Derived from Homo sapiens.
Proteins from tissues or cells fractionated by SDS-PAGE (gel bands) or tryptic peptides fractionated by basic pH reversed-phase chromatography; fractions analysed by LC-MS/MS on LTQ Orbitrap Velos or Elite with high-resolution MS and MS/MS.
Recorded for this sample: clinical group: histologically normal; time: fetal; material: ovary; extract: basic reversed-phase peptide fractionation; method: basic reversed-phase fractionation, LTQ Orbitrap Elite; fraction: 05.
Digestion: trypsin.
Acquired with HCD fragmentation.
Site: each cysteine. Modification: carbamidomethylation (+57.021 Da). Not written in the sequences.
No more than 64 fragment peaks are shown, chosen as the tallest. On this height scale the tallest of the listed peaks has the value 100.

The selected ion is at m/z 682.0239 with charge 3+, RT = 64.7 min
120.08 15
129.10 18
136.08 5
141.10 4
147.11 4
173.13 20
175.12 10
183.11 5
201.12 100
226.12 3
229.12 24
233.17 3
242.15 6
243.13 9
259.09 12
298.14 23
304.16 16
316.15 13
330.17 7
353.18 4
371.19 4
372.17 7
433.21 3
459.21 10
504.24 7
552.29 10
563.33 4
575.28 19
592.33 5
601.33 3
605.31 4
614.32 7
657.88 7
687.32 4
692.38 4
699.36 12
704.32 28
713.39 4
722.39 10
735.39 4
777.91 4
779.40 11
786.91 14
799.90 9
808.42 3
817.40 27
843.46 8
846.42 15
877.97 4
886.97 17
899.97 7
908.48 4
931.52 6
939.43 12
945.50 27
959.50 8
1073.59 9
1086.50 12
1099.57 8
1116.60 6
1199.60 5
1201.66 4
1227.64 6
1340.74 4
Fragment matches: {"704.32": "y6", "817.40": "y7", "945.50": "y8", "575.28": "y5", "886.97": "y15²⁺", "304.16": "y2", "786.91": "y13²⁺", "459.21": "int. SLEE", "175.12": "y1", "722.39": "y12²⁺", "1073.59": "y9", "843.46": "y14²⁺", "504.24": "y4", "657.88": "y11²⁺", "330.17": "int. SLE", "372.17": "int. LEE", "592.33": "y10-H2O²⁺", "777.91": "y13-H2O²⁺", "353.18": "int. EIQ-H2O", "1201.66": "y10", "877.97": "y15-H2O²⁺", "1340.74": "b11", "735.39": "b12²⁺", "713.39": "y12-H2O²⁺", "371.19": "int. EIQ", "601.33": "y10²⁺", "433.21": "y3"}
Peptide candidates: {"[Carbamyl]-DLSLEEIQKKLEAAEER": "confident"}
Bond coverage: 15 of 16